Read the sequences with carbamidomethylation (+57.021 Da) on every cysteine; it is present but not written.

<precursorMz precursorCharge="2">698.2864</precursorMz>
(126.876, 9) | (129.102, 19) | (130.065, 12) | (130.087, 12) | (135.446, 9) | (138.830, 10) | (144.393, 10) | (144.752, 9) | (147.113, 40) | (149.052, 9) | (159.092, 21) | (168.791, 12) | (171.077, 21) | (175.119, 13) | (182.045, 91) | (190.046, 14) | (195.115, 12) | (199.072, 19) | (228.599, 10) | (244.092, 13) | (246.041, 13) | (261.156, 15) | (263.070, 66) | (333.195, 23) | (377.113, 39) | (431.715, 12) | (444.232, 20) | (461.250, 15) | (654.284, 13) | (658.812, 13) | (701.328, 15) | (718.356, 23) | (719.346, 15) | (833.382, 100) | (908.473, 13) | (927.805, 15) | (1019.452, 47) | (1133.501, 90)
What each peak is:
147.113,y1
333.195,y2
461.250,y3
718.356,y5
833.382,y6
1019.452,y7
1133.501,y8
263.070,b2
377.113,b3
129.102,y1-H2O
130.087,y1-NH3
444.232,y3-NH3
701.328,y5-NH3
199.072,b2-CH4SO
244.092,internal DQ
159.092,W immonium
Candidate: DM[Oxidation]NWDQEQWK (confidence 0.99)
Chemical formula: C60H82N16O21S
Monoisotopic mass: 1394.5561 Da
Precursor error: +1.5 ppm
Cleavages seen: 7 of 9
Observed mass: 1394.558 Da

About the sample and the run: The study covers Spodoptera frugiperda and Trichoplusia ni. Conditions of this sample: strain: High Five; material: cells; extract: tryptic peptides, high pH reversed-phase prefractionated; method: MaxQuant Andromeda peak list, HCD FTMS. The sample was digested using trypsin. Multiply charged fragments may be listed at their singly charged m/z, since the data were charge-deconvoluted.